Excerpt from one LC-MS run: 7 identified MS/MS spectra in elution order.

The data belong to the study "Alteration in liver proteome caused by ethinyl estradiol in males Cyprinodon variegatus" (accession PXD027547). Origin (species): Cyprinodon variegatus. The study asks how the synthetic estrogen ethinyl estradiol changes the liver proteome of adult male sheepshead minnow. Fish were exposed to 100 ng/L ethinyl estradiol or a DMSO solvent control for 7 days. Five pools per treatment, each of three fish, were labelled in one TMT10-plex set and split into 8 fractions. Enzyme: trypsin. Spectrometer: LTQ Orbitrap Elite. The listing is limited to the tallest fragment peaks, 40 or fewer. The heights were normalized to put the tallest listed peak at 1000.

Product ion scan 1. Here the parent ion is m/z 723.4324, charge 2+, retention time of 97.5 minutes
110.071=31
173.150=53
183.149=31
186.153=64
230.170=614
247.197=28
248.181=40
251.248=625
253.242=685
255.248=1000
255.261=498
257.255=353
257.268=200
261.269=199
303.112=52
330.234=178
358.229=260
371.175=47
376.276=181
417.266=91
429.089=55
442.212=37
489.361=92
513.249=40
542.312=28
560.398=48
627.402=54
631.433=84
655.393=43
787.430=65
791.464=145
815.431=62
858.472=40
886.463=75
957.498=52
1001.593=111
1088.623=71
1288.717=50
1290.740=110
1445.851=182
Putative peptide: (tmt)-QSPIC(cam)AALK(tmt) (prob. 0.99)
Share of listed intensity explained: 40%
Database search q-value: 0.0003
Explained peaks: {"230.170": "cleaved tag", "358.229": "b1", "1445.851": "precursor", "376.276": "y1", "330.234": "a1", "791.464": "y5", "1001.593": "y7", "489.361": "y2", "417.266": "a2", "631.433": "y4", "886.463": "b6", "1088.623": "y8", "787.430": "a5", "815.431": "b5", "627.402": "a4", "303.112": "internal-C(cam)AA", "957.498": "b7", "560.398": "y3", "371.175": "internal-PIC(cam)", "655.393": "b4", "513.249": "internal-PIC(cam)AA", "858.472": "a6", "442.212": "internal-PIC(cam)A", "542.312": "b3"}

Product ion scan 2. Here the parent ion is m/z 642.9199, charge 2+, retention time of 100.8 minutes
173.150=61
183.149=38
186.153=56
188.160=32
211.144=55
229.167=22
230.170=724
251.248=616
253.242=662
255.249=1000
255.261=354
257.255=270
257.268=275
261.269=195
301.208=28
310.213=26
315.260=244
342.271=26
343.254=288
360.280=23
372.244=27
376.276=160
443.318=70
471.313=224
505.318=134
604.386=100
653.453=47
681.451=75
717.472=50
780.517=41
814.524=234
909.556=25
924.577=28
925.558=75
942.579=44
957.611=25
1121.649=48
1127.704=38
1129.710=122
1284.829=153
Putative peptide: (tmt)-IQPLVEK(tmt) (prob. 0.99)
Share of listed intensity explained: 41%
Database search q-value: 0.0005
Explained peaks: {"230.170": "cleaved tag", "343.254": "b1", "315.260": "a1", "814.524": "y5", "471.313": "b2", "376.276": "y1", "1284.829": "precursor", "505.318": "y2", "604.386": "y3", "925.558": "y6-NH3", "681.451": "b4", "443.318": "a2", "717.472": "y4", "653.453": "a4", "942.579": "y6", "780.517": "b5", "924.577": "y6-H2O", "310.213": "internal-PLV", "909.556": "b6"}

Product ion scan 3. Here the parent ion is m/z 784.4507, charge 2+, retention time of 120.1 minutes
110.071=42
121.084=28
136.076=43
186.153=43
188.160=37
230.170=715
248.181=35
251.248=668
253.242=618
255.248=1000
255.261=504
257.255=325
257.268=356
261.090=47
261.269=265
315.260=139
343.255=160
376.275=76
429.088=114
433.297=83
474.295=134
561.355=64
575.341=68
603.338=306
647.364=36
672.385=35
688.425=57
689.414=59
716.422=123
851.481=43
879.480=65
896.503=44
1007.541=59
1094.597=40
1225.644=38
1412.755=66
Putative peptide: (tmt)-LMELYQQGK(tmt) (prob. 0.99)
Share of listed intensity explained: 35%
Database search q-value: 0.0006
Explained peaks: {"230.170": "cleaved tag", "603.338": "b3", "343.255": "b1", "315.260": "a1", "474.295": "b2", "716.422": "b4", "433.297": "y2", "376.275": "y1", "575.341": "a3", "879.480": "b5", "561.355": "y3", "689.414": "y4", "1007.541": "b6", "688.425": "a4", "136.076": "imm Y", "1094.597": "y7", "1225.644": "y8", "672.385": "y4-NH3"}

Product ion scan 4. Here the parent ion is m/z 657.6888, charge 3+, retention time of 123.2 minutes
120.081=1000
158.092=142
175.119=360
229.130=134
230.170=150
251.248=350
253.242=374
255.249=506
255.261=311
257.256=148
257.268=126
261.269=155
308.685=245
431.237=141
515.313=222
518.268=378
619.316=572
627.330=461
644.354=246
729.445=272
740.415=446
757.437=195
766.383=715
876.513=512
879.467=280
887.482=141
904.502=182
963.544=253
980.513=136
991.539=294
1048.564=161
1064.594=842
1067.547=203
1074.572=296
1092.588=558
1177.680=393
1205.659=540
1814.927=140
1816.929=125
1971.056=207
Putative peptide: (tmt)-ERELFSTLFTSGQAR (prob. 0.99)
Share of listed intensity explained: 80%
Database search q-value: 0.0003
Explained peaks: {"120.081": "imm F", "1064.594": "a7", "766.383": "y7", "619.316": "y6", "1092.588": "b7", "1205.659": "b8", "876.513": "a5", "627.330": "b3-NH3", "740.415": "b4-NH3", "1177.680": "a8", "518.268": "y5", "175.119": "y1", "1074.572": "b7-H2O", "991.539": "b6", "879.467": "y8", "729.445": "a4", "963.544": "a6", "644.354": "b3", "515.313": "b2", "1971.056": "precursor", "1067.547": "y10", "757.437": "b4", "904.502": "b5", "230.170": "cleaved tag", "158.092": "y1-NH3", "887.482": "b5-NH3", "431.237": "y4", "980.513": "y9", "229.130": "y2-NH3"}

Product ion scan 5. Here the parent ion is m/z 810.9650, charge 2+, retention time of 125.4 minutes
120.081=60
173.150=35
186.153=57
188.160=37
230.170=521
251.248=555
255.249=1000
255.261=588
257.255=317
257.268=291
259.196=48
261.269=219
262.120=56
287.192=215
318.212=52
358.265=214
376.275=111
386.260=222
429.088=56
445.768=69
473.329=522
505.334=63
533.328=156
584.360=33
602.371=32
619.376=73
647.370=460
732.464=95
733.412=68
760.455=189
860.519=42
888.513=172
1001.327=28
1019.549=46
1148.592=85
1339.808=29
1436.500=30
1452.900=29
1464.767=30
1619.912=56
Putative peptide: (tmt)-GVFNIQMEPK(tmt) (prob. 0.99)
Share of listed intensity explained: 49%
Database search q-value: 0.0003
Explained peaks: {"473.329": "y2", "230.170": "cleaved tag", "647.370": "b4", "386.260": "b2", "287.192": "b1", "358.265": "a2", "760.455": "b5", "888.513": "b6", "533.328": "b3", "376.275": "y1", "732.464": "a5", "1148.592": "b8", "619.376": "a4", "733.412": "y4", "505.334": "a3", "120.081": "imm F", "259.196": "a1", "1019.549": "b7", "860.519": "a6", "584.360": "y3-H2O", "602.371": "y3"}

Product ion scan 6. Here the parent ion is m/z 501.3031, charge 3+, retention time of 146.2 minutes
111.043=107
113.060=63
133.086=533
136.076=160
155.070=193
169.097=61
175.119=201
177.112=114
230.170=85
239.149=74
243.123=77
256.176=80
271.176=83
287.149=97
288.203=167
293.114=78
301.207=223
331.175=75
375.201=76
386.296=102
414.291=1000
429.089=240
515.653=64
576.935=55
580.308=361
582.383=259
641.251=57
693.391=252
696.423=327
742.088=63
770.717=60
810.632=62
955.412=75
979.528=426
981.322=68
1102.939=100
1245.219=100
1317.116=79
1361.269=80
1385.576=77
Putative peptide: (tmt)-ALPANLLYEIR (prob. 0.99)
Share of listed intensity explained: 52%
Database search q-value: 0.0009
Explained peaks: {"414.291": "b2", "580.308": "y4", "696.423": "b5", "582.383": "b4", "693.391": "y5", "301.207": "b1", "175.119": "y1", "288.203": "y2", "136.076": "imm Y", "386.296": "a2", "230.170": "cleaved tag", "271.176": "y2-NH3", "293.114": "internal-YE", "169.097": "internal-PA"}

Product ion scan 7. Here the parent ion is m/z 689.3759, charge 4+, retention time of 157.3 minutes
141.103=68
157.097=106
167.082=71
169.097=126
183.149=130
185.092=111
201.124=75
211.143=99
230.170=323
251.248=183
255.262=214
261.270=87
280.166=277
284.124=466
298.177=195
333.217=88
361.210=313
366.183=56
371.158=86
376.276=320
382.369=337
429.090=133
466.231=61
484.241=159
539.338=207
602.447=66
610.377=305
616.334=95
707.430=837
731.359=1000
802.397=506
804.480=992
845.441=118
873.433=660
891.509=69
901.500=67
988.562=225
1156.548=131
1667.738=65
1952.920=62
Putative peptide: (tmt)-MPSADAAPADLSPISLPSPPAYK(tmt) (prob. 0.99)
Share of listed intensity explained: 86%
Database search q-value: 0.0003
Explained peaks: {"731.359": "b5", "804.480": "y5", "707.430": "y4", "873.433": "b7", "802.397": "b6", "284.124": "internal-PAD", "230.170": "cleaved tag", "376.276": "y1", "361.210": "b1", "610.377": "y3", "280.166": "internal-LSP-H2O", "988.562": "y7", "539.338": "y2", "298.177": "internal-LSP", "484.241": "internal-PADLS", "1156.548": "b10", "183.149": "internal-PI-CO", "169.097": "internal-AP", "845.441": "a7", "185.092": "internal-PS", "157.097": "internal-PS-CO", "211.143": "internal-PI", "616.334": "b4", "333.217": "a1", "371.158": "internal-PSAD", "201.124": "internal-LS", "167.082": "internal-PS-H2O", "891.509": "y6", "141.103": "internal-AP-CO"}